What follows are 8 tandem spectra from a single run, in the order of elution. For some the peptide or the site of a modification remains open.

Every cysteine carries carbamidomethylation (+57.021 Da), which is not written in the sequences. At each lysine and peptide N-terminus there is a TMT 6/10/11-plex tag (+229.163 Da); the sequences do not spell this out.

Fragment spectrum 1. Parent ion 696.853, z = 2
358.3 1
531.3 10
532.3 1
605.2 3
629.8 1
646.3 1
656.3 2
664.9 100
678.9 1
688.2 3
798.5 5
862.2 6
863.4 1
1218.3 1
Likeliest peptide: QM(ox)LEDVQER, high, 90%
Calculated monoisotopic mass: 1391.6918 Da | Share of listed intensity explained: 13% | Bond coverage: 2 of 8
Peaks accounted for: 358.3 = b(1), 531.3 = y(4), 532.3 = y(4) iso1, 862.2 = b(5), 863.4 = b(5) iso1

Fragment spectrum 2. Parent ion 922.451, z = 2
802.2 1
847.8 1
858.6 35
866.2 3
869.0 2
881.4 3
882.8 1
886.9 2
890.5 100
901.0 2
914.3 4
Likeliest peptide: M(ox)YQM(ox)DIQQELQR, low, 60%
Peaks accounted for: no ion series assigned

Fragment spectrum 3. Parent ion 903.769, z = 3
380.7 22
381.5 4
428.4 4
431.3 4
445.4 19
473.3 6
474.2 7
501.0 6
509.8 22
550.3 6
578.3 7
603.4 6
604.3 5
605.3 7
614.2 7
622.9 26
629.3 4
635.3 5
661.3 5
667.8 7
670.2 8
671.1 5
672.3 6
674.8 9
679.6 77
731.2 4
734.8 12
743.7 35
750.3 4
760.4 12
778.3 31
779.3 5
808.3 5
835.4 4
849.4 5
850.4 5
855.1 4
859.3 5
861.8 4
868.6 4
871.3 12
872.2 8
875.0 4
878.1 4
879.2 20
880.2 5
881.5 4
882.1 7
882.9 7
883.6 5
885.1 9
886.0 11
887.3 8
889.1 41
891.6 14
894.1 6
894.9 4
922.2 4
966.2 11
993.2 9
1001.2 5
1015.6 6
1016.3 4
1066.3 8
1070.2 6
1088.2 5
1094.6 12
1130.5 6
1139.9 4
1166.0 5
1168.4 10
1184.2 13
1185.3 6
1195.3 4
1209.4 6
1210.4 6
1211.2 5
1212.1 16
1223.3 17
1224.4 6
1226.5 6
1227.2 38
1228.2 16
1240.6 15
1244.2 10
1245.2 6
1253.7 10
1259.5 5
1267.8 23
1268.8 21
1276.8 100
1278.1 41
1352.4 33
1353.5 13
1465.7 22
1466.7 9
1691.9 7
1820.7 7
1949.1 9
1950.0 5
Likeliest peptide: GSGFTVTGGTEELPEEEGGGGSGGRR, very high, 99%
Calculated monoisotopic mass: 2708.2841 Da | Share of listed intensity explained: 50% | Bond coverage: 15 of 25
Peaks accounted for: 380.7 = y(9)(2+), 431.3 = b(3), 445.4 = y(10)(2+) or y(4), 509.8 = y(11)(2+), 578.3 = b(4), 622.9 = y(13)(2+), 661.3 = b(5)-H2O, 670.2 = y(14)-H2O(2+), 679.6 = y(14)(2+), 734.8 = y(15)-H2O(2+), 743.7 = y(15)(2+), 760.4 = y(9) or b(6)-H2O, 778.3 = b(6), 779.3 = b(6) iso1, 871.3 = y(10)-H2O, 872.2 = y(10)-H2O iso1, 879.2 = b(7), 880.2 = b(7) iso1, 887.3 = y(18)(2+), 889.1 = y(10), 966.2 = y(20)(2+) or b(17)-H2O(2+), 993.2 = b(9), 1066.3 = y(22)(2+), 1094.6 = b(10), 1130.5 = y(12)-NH3, 1139.9 = y(23)(2+), 1168.4 = y(24)(2+), 1212.1 = y(25)(2+), 1223.3 = b(11), 1224.4 = b(11) iso1, 1226.5 = y(13)-H2O, 1352.4 = b(12), 1353.5 = b(12) iso1, 1465.7 = b(13), 1466.7 = b(13) iso1, 1691.9 = b(15), 1820.7 = b(16)

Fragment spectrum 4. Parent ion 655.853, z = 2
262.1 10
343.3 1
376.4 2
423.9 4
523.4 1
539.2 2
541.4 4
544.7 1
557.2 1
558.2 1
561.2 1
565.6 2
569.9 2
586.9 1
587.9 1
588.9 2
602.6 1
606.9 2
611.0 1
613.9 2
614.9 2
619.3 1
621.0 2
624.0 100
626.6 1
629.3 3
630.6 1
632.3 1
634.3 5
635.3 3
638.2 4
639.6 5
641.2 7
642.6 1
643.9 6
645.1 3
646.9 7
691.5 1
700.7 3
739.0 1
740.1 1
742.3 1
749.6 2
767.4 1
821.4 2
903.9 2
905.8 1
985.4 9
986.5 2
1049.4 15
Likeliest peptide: LSMM(ox)LLDSR, moderate, 75%; else LSM(ox)MLLDSR, very low, 10%
Positional isomers that this scan does not fully resolve.
Peaks accounted for for the leading candidate: 262.1 = y(2), 646.9 = precursor-H2O(2+), 1049.4 = b(7)

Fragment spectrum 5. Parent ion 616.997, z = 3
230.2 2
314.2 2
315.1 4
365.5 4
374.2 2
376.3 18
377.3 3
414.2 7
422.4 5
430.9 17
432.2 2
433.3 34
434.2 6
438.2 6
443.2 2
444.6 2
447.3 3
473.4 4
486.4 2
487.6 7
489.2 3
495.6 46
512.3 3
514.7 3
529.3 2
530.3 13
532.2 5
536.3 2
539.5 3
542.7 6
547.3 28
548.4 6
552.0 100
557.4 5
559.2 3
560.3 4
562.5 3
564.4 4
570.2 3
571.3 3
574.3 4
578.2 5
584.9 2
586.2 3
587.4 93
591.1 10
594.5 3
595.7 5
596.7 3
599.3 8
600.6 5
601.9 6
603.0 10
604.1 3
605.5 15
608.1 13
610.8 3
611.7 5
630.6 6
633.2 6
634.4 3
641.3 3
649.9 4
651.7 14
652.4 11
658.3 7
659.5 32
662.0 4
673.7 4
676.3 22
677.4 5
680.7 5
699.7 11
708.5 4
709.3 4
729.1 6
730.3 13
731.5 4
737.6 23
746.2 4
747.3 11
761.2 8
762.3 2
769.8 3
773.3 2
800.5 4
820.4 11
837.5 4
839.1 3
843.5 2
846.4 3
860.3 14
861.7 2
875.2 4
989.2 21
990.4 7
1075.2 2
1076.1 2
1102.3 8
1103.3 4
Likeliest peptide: GDEVMVELAENGK, very high, 99%
Calculated monoisotopic mass: 1847.9705 Da | Share of listed intensity explained: 62% | Bond coverage: 7 of 12
Peaks accounted for: 376.3 = y(1), 377.3 = y(1) iso1, 430.9 = y(6)(2+) or b(6)(2+), 433.3 = y(2), 434.2 = y(2) iso1, 495.6 = y(7)(2+) or b(7)(2+), 530.3 = y(3)-NH3, 547.3 = y(3), 548.4 = y(3) iso1, 552.0 = b(8)(2+), 587.4 = b(9)(2+), 651.7 = b(10)(2+), 659.5 = y(10)(2+), 676.3 = y(4), 677.4 = y(4) iso1, 699.7 = b(11)-H2O(2+), 730.3 = y(5)-NH3, 737.6 = b(12)(2+), 747.3 = y(5), 761.2 = b(5), 762.3 = b(5) iso1, 860.3 = b(6) or y(6), 989.2 = b(7) or y(7), 1102.3 = b(8), 1103.3 = b(8) iso1

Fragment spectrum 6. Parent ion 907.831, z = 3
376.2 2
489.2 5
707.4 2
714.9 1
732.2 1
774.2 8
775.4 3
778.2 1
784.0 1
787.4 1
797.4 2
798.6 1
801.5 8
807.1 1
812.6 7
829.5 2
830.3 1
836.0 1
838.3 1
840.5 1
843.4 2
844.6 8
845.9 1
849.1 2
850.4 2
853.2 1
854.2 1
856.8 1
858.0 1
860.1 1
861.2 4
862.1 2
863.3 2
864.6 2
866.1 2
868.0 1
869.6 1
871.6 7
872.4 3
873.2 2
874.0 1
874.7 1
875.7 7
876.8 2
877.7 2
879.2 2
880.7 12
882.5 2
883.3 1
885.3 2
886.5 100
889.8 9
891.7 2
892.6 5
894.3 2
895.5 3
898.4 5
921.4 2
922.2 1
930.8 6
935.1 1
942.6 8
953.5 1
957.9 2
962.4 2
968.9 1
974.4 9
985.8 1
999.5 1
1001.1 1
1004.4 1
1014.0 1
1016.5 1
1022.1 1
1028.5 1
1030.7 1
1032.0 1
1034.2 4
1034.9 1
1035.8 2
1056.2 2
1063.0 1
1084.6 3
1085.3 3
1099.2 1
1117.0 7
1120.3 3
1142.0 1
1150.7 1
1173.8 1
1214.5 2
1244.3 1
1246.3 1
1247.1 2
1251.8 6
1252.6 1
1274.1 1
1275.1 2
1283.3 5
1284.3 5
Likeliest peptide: SGDLGDMEPLKGTTPLM(ox)QK, very high, 99%
Calculated monoisotopic mass: 2720.4697 Da | Share of listed intensity explained: 22% | Bond coverage: 7 of 18
Peaks accounted for: 489.2 = b(3), 774.2 = b(6), 801.5 = b(11)(2+), 844.6 = y(11)(2+), 861.2 = y(5), 862.1 = y(5) iso1, 880.7 = b(13)(2+), 930.8 = b(14)(2+), 974.4 = y(13)(2+), 1034.2 = b(8), 1035.8 = b(16)(2+), 1117.0 = y(16)(2+), 1120.3 = y(8)

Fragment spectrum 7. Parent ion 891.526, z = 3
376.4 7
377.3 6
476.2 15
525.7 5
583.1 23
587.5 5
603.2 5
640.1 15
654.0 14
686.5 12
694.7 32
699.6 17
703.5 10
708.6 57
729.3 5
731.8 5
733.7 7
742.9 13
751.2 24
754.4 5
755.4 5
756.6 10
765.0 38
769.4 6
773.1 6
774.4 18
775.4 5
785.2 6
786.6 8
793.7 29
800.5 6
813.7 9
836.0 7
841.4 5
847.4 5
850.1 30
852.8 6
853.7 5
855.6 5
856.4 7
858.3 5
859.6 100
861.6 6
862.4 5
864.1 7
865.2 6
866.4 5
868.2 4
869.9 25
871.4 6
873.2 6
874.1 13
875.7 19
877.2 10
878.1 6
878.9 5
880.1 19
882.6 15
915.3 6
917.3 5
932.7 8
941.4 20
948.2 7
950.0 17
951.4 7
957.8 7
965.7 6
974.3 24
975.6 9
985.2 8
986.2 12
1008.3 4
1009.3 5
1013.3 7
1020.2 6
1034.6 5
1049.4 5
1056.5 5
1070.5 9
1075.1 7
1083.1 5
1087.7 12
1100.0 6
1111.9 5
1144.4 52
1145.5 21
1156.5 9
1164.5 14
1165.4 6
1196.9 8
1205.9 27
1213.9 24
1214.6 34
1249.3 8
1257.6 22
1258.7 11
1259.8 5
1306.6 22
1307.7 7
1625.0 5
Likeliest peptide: KILHVDNHIGISIAGLTADAR, very high, 99%
Calculated monoisotopic mass: 2671.5539 Da | Share of listed intensity explained: 40% | Bond coverage: 14 of 20
Peaks accounted for: 476.2 = b(4)(2+), 583.1 = b(6)(2+), 587.5 = b(1), 640.1 = b(7)(2+), 703.5 = y(7), 708.6 = b(8)(2+), 765.0 = b(9)(2+), 774.4 = y(8), 775.4 = y(8) iso1, 793.7 = b(10)(2+), 813.7 = b(3), 850.1 = b(11)(2+), 941.4 = b(13)-NH3(2+) or b(13)-H2O(2+), 950.0 = b(13)(2+), 974.3 = y(10), 1070.5 = b(16)(2+), 1087.7 = y(11), 1144.4 = y(12), 1145.5 = y(12) iso1, 1156.5 = b(18)(2+), 1164.5 = b(6), 1165.4 = b(6) iso1, 1214.6 = b(19)(2+), 1257.6 = y(13), 1258.7 = y(13) iso1

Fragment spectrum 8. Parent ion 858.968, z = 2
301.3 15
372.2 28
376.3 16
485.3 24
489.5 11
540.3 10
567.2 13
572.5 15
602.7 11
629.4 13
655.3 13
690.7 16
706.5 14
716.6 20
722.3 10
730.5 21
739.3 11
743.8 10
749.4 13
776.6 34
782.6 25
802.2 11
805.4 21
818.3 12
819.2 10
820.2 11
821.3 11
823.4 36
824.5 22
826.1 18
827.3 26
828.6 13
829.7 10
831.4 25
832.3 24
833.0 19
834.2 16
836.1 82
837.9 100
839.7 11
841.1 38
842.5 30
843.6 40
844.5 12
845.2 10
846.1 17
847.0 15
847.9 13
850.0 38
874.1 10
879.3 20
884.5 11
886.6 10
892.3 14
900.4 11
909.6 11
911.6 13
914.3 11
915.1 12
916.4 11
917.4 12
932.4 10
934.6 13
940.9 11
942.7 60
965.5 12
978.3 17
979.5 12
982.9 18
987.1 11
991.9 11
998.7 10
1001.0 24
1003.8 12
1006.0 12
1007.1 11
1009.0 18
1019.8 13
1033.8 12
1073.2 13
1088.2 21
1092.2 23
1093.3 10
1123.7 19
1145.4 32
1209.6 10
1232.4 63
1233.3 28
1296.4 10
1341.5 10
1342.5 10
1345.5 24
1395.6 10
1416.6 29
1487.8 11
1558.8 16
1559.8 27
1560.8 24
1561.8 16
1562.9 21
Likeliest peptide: AALSGSYVNFGVFR, very high, 99%
Calculated monoisotopic mass: 1715.9198 Da | Share of listed intensity explained: 20% | Bond coverage: 9 of 13
Peaks accounted for: 301.3 = b(1), 372.2 = b(2), 485.3 = b(3), 629.4 = b(5), 739.3 = y(6), 821.3 = y(7)-NH3, 850.0 = precursor-H2O(2+), 879.3 = b(7), 978.3 = b(8), 1145.4 = y(10), 1232.4 = y(11), 1233.3 = y(11) iso1, 1296.4 = b(11), 1345.5 = y(12), 1395.6 = b(12), 1416.6 = y(13)

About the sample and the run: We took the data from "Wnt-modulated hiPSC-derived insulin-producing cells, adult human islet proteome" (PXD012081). organism=Homo sapiens. Sample details: run type: fraction series; material: hiPSC-derived pancreatic endocrine cells and adult pancreatic islets (mixed in TMT pool); extract: basic pH reversed-phase peptide fraction. Digestion: trypsin. The fragmentation method was CID, and the measurements were made on Orbitrap Fusion. Expect fragment mass errors of up to 0.5 m/z.